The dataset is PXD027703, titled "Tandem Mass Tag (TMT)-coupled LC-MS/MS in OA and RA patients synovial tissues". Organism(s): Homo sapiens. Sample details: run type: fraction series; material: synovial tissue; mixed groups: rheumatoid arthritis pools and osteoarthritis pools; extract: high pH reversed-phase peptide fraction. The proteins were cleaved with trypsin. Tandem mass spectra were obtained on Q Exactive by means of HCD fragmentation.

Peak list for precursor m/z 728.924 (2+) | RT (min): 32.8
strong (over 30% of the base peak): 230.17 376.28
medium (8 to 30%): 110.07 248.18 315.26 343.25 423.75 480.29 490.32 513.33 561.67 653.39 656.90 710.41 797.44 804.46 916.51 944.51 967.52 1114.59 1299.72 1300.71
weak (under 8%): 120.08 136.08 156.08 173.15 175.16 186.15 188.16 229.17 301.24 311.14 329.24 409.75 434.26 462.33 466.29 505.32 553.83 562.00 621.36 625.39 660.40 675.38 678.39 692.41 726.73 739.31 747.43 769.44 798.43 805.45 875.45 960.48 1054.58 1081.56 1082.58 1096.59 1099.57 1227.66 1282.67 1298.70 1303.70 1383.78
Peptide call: [TMT6plex]-IFYGSFHK[TMT6plex]
Confidence: tentative
Alternatives: [TMT6plex]-LFYGSFHK[TMT6plex] - tentative
The sequence fits with Ile and with Leu.
Neutral mass: 1455.833 Da
What each peak is (top candidate): y1 = 376.28; y2 = 513.33; y3 = 660.40; y4 = 747.43; y5 = 804.46; y6 = 967.52; y7 = 1114.59; b1 = 343.25; b2 = 490.32; b3 = 653.39; b4 = 710.41; b5 = 797.44; b6 = 944.51; b7 = 1081.56; y7-H2O = 1096.59; a1 = 315.26; a2 = 462.33; a3 = 625.39; a5 = 769.44; internal FY = 311.14; immonium H = 110.07; immonium F = 120.08; immonium Y = 136.08; tag ion = 230.17